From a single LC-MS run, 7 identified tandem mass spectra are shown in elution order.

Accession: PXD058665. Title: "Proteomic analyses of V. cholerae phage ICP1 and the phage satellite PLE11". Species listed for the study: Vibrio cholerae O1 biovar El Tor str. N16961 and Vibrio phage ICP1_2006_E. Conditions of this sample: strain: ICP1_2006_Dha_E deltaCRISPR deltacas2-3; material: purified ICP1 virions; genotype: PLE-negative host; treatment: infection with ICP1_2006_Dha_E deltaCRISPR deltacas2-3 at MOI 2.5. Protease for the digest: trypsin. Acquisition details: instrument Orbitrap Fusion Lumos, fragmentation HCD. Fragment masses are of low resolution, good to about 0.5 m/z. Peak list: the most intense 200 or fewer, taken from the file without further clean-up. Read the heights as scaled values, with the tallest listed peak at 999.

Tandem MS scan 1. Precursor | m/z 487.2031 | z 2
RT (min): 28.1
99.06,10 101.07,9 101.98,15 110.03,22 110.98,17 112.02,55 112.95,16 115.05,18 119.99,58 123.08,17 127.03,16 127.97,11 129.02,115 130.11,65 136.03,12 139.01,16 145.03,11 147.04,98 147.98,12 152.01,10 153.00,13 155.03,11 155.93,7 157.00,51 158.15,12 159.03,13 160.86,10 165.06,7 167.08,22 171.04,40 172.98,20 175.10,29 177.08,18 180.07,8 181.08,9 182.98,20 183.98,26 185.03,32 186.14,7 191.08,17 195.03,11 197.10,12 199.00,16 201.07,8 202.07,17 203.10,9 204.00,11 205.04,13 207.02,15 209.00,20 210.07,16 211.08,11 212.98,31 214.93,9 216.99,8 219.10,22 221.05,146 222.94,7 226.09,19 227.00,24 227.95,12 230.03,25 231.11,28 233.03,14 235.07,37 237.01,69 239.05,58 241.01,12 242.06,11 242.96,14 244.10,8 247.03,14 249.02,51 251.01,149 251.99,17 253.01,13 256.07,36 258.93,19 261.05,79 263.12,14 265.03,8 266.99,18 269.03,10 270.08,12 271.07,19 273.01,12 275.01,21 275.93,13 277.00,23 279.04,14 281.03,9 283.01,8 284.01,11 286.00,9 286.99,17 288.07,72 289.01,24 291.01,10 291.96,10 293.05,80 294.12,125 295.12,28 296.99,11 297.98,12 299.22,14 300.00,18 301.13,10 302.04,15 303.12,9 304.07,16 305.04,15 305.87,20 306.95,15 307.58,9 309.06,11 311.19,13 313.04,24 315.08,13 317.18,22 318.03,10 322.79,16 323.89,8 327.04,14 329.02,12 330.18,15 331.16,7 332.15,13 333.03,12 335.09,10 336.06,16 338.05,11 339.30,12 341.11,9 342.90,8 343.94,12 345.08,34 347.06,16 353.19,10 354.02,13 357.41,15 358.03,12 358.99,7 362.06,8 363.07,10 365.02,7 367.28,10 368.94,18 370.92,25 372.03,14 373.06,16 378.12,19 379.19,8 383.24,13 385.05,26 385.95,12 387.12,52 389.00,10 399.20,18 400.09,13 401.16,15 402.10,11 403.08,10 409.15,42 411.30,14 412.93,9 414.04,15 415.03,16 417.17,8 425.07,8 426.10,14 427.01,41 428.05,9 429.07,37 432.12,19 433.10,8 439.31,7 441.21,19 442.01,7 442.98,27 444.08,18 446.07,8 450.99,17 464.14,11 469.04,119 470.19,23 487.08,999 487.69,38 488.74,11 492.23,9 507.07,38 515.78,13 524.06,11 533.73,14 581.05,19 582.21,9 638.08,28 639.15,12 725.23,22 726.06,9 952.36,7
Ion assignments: 147.04 -> y1+; 294.12 -> y2+; 409.15 -> y3+; 638.08 -> y6+; 725.23 -> y7+; 249.02 -> b2+; 336.06 -> b3+; 129.02 -> y1-H2O+; 231.11 -> b2-H2O+; 432.12 -> b5-H2O+; 221.05 -> a2+; 639.15 -> y6+ isotope; 726.06 -> y7+ isotope
First choice: M(+15.99)TSGGDDFK (very high)

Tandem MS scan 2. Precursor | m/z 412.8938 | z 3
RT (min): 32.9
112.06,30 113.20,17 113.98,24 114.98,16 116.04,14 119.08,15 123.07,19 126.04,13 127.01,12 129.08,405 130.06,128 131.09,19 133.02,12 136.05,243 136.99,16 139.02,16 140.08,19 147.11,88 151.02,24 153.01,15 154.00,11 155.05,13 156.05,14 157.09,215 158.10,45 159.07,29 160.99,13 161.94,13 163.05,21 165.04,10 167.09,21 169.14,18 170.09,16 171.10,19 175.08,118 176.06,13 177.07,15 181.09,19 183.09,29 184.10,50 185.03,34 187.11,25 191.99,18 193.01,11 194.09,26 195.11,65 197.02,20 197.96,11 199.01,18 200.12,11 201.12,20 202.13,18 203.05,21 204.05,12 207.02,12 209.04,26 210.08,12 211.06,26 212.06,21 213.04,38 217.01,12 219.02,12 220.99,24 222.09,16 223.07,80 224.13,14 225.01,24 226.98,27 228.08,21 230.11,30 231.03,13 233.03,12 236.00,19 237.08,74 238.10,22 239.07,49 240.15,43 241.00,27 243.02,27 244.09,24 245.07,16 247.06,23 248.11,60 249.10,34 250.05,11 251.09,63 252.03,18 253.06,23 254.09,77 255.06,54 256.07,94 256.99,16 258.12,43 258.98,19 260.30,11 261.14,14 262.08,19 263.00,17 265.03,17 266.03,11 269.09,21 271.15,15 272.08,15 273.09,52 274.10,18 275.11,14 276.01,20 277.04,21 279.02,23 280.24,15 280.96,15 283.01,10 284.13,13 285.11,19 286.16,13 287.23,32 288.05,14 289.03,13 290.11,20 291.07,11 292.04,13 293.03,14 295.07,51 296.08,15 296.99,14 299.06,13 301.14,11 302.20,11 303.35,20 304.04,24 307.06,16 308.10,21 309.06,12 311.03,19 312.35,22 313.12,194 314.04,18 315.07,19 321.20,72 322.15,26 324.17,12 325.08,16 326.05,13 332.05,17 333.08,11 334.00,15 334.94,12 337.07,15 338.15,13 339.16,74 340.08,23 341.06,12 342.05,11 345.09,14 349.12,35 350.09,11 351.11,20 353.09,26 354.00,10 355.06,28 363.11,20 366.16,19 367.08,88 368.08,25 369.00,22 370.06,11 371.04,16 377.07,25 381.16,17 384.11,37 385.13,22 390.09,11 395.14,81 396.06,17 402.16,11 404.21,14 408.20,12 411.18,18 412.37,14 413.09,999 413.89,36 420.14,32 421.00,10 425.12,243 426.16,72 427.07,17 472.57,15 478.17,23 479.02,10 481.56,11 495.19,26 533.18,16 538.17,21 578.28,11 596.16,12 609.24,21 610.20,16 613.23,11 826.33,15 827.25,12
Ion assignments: 147.11 -> y1+; 248.11 -> y2+; 254.09 -> b2+; 367.08 -> b3+; 184.10 -> b3++; 313.12 -> b5++; 237.08 -> b2-NH3+; 349.12 -> b3-H2O+; 339.16 -> a3+; 129.08 -> a1+ or y1-H2O+; 136.05 -> Imm-Y; 350.09 -> b3-H2O+ isotope; 368.08 -> b3+ isotope
First choice: RPIKESDYTK (very high)

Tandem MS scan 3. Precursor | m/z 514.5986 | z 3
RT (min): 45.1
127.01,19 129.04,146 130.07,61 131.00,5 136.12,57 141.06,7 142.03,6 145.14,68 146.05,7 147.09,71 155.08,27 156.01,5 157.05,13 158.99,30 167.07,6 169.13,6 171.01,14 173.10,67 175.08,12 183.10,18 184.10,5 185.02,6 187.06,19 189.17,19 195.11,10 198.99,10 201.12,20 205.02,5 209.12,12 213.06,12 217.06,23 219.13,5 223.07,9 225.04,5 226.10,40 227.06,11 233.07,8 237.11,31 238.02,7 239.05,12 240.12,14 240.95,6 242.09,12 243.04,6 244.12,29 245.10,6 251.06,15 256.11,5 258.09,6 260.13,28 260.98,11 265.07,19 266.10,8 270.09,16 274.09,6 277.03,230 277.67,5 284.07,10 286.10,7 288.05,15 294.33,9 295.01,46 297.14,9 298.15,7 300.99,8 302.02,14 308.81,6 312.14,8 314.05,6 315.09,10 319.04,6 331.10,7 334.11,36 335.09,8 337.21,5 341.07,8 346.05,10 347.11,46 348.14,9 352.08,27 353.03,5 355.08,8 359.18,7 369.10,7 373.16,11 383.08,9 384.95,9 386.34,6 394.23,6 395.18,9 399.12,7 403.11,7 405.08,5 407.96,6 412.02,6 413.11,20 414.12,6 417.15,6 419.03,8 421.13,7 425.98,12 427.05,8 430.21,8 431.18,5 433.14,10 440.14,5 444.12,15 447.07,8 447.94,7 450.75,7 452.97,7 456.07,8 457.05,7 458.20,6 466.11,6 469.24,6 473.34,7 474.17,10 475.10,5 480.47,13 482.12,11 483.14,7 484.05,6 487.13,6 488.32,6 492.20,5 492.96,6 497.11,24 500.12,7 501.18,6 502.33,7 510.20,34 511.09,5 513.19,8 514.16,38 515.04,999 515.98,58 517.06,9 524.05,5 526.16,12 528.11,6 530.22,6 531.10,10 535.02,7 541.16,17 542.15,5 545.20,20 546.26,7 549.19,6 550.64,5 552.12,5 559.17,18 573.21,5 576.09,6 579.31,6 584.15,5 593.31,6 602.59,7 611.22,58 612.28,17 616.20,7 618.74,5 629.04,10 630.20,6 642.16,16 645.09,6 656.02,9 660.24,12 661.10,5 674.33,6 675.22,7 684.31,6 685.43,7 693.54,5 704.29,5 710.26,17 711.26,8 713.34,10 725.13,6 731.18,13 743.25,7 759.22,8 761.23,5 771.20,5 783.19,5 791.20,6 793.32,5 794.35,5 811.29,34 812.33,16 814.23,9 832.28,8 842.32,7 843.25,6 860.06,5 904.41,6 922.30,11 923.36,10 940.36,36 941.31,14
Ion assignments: 147.09 -> y1+; 260.13 -> y2+; 347.11 -> y3+; 510.20 -> y4+; 611.22 -> y5+; 811.29 -> y7+; 940.36 -> y8+; 173.10 -> b2+; 288.05 -> b3+; 731.18 -> b7+; 832.28 -> b8+; 129.04 -> y1-H2O+; 155.08 -> b2-H2O+; 136.12 -> Imm-Y; 511.09 -> y4+ isotope; 612.28 -> y5+ isotope; 812.33 -> y7+ isotope; 941.31 -> y8+ isotope
First choice: ATDADKETVTYSIK (very high)

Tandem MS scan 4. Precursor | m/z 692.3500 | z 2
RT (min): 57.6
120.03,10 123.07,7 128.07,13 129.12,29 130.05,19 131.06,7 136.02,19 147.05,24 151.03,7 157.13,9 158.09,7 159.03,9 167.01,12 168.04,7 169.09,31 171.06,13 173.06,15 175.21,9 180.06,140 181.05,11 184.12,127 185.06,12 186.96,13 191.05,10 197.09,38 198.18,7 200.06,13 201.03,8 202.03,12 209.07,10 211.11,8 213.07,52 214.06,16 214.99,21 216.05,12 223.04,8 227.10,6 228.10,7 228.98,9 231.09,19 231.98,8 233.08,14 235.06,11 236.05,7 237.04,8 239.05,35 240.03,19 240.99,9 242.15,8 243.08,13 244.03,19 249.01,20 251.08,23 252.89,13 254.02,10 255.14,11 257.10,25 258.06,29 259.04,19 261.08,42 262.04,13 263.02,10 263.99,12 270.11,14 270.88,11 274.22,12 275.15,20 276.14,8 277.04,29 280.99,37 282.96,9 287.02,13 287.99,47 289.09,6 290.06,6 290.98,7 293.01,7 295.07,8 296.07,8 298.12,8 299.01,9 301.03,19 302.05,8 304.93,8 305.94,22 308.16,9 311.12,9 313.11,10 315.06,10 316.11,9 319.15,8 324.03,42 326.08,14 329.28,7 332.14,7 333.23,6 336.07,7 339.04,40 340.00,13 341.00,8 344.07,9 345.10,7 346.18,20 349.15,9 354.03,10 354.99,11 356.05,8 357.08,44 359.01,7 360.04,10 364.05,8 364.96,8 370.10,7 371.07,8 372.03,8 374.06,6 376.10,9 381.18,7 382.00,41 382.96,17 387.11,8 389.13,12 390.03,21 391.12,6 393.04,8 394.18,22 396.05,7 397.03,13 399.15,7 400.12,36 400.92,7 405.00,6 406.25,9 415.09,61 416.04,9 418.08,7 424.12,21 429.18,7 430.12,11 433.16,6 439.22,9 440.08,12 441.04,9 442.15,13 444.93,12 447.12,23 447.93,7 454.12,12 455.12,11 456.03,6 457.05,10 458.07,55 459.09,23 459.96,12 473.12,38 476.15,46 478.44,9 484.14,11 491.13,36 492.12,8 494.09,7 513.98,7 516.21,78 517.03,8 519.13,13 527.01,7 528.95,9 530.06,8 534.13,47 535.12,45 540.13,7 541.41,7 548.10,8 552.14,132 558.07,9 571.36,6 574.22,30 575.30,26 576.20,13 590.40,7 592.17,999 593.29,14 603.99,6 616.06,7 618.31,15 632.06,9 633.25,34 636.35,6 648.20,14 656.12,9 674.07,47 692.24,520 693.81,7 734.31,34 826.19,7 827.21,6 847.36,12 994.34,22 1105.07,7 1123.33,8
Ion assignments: 147.05 -> y1+; 275.15 -> y2+; 346.18 -> y3+; 447.12 -> y4+; 261.08 -> b2+; 390.03 -> b3+; 129.12 -> y1-H2O+; 257.10 -> y2-H2O+; 258.06 -> y2-NH3+; 391.12 -> b3+ isotope; 447.93 -> y4+ isotope
First choice: LM(+15.99)EFLTGETAQK (high)

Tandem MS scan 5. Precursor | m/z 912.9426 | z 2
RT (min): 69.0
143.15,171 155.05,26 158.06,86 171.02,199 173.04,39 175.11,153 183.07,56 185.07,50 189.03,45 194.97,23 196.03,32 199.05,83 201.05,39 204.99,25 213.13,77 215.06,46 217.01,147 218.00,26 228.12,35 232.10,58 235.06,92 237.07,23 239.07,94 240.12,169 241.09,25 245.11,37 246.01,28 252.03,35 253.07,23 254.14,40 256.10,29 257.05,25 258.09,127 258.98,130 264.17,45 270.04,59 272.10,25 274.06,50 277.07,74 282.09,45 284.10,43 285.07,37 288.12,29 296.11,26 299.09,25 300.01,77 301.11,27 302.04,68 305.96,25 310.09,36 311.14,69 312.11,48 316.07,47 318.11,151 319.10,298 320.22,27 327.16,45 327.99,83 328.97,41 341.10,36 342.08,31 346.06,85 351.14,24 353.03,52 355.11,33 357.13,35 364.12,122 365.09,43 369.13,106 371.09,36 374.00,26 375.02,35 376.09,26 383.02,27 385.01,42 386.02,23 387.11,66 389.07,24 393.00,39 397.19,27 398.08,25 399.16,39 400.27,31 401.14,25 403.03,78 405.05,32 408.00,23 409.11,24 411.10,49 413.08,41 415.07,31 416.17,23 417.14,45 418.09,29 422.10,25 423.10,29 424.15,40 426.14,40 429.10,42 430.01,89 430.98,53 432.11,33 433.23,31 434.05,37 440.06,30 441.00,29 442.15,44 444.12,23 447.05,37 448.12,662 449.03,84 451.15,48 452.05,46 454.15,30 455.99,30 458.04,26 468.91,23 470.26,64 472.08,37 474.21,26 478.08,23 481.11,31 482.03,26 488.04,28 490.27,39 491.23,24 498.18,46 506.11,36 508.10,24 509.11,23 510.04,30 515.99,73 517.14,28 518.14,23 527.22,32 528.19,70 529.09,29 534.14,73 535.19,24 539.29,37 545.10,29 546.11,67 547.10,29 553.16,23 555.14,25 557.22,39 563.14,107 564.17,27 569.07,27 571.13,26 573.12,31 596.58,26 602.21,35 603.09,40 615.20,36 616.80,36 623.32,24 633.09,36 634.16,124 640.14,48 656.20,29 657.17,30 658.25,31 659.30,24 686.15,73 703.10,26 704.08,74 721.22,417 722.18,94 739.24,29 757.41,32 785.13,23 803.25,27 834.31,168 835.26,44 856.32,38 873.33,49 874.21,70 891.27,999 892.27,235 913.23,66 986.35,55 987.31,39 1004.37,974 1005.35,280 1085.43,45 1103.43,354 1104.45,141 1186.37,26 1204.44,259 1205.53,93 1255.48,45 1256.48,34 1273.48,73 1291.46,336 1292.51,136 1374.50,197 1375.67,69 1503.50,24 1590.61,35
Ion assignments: 175.11 -> y1+; 232.10 -> y2+; 319.10 -> y3+; 448.12 -> y4+; 563.14 -> y5+; 634.16 -> y6+; 721.22 -> y7+; 834.31 -> y8+; 891.27 -> y9+; 1004.37 -> y10+; 1103.43 -> y11+; 1204.44 -> y12+; 1291.46 -> y13+; 171.02 -> b2+; 258.09 -> b3+; 387.11 -> b4+; 534.14 -> b5+; 722.18 -> b7+; 158.06 -> y1-NH3+; 215.06 -> y2-NH3+; 302.04 -> y3-NH3+; 430.01 -> y4-H2O+; 545.10 -> y5-H2O+; 546.11 -> y5-NH3+; 873.33 -> y9-H2O+; 986.35 -> y10-H2O+; 1085.43 -> y11-H2O+; 240.12 -> b3-H2O+; 369.13 -> b4-H2O+; 803.25 -> b8-H2O+; 143.15 -> a2+; 506.11 -> a5+; 449.03 -> y4+ isotope; 535.19 -> b5+ isotope; 547.10 -> y5-NH3+ isotope; 564.17 -> y5+ isotope; 835.26 -> y8+ isotope; 892.27 -> y9+ isotope; 1005.35 -> y10+ isotope; 1205.53 -> y12+ isotope; 1292.51 -> y13+ isotope
First choice: GLSEM(+15.99)STVLGLSADESGR (very high)

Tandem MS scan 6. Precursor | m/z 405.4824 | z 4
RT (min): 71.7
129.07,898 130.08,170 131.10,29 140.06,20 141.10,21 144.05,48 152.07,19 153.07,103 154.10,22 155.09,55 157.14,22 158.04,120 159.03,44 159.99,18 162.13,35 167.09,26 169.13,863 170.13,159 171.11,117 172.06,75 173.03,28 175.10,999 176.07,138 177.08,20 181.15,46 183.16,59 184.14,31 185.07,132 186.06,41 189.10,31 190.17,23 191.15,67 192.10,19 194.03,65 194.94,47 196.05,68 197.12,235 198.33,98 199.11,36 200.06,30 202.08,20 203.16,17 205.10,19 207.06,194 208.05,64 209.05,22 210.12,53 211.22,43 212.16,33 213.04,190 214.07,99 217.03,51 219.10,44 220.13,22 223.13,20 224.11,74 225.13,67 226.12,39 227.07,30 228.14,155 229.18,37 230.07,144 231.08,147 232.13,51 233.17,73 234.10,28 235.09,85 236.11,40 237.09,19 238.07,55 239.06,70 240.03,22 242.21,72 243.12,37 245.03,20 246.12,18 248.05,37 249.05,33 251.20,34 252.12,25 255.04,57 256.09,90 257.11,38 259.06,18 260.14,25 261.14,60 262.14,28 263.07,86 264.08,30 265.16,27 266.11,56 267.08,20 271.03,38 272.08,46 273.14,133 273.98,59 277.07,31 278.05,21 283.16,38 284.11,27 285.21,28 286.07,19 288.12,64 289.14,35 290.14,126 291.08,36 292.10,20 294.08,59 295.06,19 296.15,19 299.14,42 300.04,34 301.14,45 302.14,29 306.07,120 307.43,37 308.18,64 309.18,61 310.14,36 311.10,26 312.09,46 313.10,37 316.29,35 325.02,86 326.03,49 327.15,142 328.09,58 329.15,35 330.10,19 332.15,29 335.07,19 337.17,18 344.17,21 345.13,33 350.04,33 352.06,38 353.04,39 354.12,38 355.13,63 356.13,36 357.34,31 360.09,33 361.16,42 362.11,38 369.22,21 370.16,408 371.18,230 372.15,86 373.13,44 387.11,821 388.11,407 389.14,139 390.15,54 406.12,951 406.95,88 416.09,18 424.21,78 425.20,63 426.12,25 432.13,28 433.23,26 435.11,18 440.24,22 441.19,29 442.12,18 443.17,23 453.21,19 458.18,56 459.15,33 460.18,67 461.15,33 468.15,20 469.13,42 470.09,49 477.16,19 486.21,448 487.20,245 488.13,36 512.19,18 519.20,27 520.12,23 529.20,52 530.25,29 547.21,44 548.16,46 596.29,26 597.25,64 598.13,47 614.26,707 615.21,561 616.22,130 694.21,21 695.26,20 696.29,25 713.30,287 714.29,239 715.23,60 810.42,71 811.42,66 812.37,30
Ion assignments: 175.10 -> y1+; 290.14 -> y2+; 387.11 -> y3+; 486.21 -> y4+; 614.26 -> y5+; 713.30 -> y6+; 810.42 -> y7+; 460.18 -> b4+; 547.21 -> b5+; 158.04 -> y1-NH3+
First choice: KLFASFDPVKVPDR (very high)

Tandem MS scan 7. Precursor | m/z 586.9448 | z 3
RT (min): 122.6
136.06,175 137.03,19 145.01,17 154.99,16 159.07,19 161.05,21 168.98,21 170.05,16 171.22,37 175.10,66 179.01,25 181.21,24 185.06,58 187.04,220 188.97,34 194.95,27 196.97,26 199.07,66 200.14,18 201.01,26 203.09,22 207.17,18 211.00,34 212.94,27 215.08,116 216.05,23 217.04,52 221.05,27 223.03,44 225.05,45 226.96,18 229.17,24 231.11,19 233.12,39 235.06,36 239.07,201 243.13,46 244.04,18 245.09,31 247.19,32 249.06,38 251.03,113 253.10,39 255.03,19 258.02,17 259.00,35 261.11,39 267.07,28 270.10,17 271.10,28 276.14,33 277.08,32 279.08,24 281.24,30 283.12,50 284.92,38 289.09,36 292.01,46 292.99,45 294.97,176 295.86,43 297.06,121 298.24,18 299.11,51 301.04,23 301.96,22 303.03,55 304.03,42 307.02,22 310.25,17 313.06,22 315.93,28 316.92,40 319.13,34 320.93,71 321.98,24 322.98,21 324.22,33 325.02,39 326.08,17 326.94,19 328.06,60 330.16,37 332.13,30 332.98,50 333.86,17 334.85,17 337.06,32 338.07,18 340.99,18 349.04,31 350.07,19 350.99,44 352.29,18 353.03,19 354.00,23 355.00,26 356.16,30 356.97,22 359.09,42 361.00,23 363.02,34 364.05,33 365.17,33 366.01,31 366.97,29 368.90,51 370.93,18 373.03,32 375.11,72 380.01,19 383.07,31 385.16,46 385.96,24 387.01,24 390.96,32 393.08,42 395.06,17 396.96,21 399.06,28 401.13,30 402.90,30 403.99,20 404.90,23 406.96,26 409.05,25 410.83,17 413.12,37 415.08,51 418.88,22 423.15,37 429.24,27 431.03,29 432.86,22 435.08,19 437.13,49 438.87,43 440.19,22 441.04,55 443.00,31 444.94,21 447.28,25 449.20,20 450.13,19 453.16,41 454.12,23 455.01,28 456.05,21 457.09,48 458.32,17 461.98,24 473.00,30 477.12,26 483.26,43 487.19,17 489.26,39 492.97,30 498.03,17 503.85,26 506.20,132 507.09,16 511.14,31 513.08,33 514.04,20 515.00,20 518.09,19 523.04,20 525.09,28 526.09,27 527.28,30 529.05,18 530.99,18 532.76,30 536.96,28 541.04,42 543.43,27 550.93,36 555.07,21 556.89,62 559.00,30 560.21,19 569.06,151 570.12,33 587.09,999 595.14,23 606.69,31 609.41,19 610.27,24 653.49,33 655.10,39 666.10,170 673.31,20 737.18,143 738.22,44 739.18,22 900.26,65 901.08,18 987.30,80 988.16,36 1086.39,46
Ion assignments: 175.10 -> y1+; 276.14 -> y2+; 375.11 -> y3+; 506.20 -> y4+; 666.10 -> y5+; 737.18 -> y6+; 900.26 -> y7+; 987.30 -> y8+; 1086.39 -> y9+; 215.08 -> b2+; 328.06 -> b3+; 457.09 -> b4+; 258.02 -> y2-H2O+; 187.04 -> a2+; 136.06 -> Imm-Y; 507.09 -> y4+ isotope; 738.22 -> y6+ isotope; 901.08 -> y7+ isotope; 988.16 -> y8+ isotope
First choice: DVIESEVSYAC(+57.02)MVTR (very high)